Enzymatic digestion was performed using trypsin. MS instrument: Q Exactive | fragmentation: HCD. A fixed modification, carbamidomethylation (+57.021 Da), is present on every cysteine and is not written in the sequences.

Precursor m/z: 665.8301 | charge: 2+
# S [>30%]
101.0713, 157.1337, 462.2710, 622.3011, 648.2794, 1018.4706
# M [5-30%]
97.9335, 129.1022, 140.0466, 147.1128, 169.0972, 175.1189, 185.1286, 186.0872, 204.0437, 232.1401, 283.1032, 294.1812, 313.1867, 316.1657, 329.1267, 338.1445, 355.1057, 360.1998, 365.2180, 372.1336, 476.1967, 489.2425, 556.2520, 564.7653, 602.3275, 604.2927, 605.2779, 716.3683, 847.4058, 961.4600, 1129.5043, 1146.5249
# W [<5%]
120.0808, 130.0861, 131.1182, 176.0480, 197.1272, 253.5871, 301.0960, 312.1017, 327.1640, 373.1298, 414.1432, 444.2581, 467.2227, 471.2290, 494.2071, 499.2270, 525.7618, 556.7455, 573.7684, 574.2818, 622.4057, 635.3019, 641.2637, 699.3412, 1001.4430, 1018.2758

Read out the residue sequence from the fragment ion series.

For the precursor at m/z 665.8301 in charge state 2+, the neutral mass is 1329.646 Da.

Beginning at water plus a proton (19.018), read the y ions from the C-terminus:
y1 175.1189: +156.1011 = R
y2 232.1401: +57.0212 = G
y3 360.1998: +128.0597 = Q
y4 489.2425: +129.0427 = E
y5 602.3275: +113.0850 = L/I
y6 716.3683: +114.0408 = N
y7 847.4058: +131.0375 = M
y8 961.4600: +114.0542 = N
y9 1018.4706: +57.0106 = G
y10 1146.5249: +128.0543 = Q
MH+ exceeds the last y ion by 184.13, corresponding to a gap consistent with A + L/I

b ladder as read from the N-terminus, with a proton (1.007) as the base:
b2 185.1286: +184.1213 = a gap consistent with A + L/I
b3 313.1867: +128.0581 = Q

The steps fix [184.1213 Da]QGNMNLEQGR, where a mass stands for residues that they leave open. Leu and Ile weigh the same, so both are written L.

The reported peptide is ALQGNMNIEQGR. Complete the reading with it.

184.1213 Da is AL, whose residues add up to 184.121.
The peptide's calculated mass is 1329.646 Da.

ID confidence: firm
Labelled peaks: 175.1189 = y(1); 232.1401 = y(2); 360.1998 = y(3); 489.2425 = y(4); 602.3275 = y(5); 716.3683 = y(6); 847.4058 = y(7); 961.4600 = y(8); 1018.4706 = y(9); 1146.5249 = y(10); 573.7684 = y(10)++; 185.1286 = b(2); 313.1867 = b(3); 471.2290 = y(4)-H2O; 699.3412 = y(6)-NH3; 1001.4430 = y(9)-NH3; 1129.5043 = y(10)-NH3; 564.7653 = y(10)-H2O++; 467.2227 = b(5)-NH3; 157.1337 = a(2); 101.0713 = imm(Q)